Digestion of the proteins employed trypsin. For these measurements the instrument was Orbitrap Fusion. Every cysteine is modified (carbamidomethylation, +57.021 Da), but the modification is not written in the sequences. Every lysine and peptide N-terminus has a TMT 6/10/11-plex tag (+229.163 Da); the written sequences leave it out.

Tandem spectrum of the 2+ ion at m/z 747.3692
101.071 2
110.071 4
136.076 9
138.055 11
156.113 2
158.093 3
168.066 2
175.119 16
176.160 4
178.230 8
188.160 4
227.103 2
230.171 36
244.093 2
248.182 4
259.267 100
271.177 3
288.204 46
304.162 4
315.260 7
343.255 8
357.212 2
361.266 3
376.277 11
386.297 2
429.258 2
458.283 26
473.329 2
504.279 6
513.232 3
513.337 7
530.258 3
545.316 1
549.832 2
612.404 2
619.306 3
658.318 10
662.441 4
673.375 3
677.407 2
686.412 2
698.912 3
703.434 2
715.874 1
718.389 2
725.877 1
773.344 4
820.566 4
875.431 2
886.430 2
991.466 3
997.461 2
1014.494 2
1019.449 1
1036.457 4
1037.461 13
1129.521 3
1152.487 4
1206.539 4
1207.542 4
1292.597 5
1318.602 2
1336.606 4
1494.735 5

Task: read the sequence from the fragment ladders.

With a charge of 2+, the precursor at m/z 747.3692 amounts to 1492.724 Da as a neutral molecule.

Reading the y ions from the C-terminus, with water plus a proton (19.018) as the start:
y1 175.119: +156.101 = R
y2 288.204: +113.085 = L/I
y4 504.279: +216.075 = maybe D + T, or E + S; order not shown
y5 619.306: +115.027 = D
y? 1036.457: +417.151 = residues left unassigned
Last y -> MH+ (whole peptide): 457.27 = maybe D + L/I, or E + V, or M + P, after taking off the terminal +229.16; order not shown

Start at 1.007 (a proton) and follow the b series from the N-terminus:
b1 343.255: +342.248 = L/I with the terminal +229.16
b2 458.283: +115.028 = possibly D
b3 545.316: +87.033 = S
b4 673.375: +128.059 = Q
b6 875.431: +202.056 = maybe D + S; order not shown
b? 1206.539: +331.108 = residues left unassigned
Remainder from the last b ion to MH+ minus water: 269.18 = maybe L/I + R; order not shown

These steps get as far as L{115.028}SQ{202.056}D{216.075}LR, leaving the gaps open. Mass does not tell L from I, so L stands for either.

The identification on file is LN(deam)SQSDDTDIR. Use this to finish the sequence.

The gap of 115.028 is N(deam), calculated 115.027.
The gap of 202.056 is SD, calculated 202.059.
The gap of 216.075 is TD, calculated 216.075.
Calculated mass 1492.721 Da; observed 1492.724 Da.

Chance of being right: 99%
Fragment ions: Q immonium at 101.071 | y1-NH3 at 158.093 | y1 at 175.119 | intact tag at 230.171 | y2-NH3 at 271.177 | y2 at 288.204 | a1 at 315.260 | b1 at 343.255 | b2 at 458.283 | y4 at 504.279 | b3 at 545.316 | y5 at 619.306 | b4 at 673.375 | b6 at 875.431 | y9 at 1036.457 | b9 at 1206.539 | b9 13C at 1207.542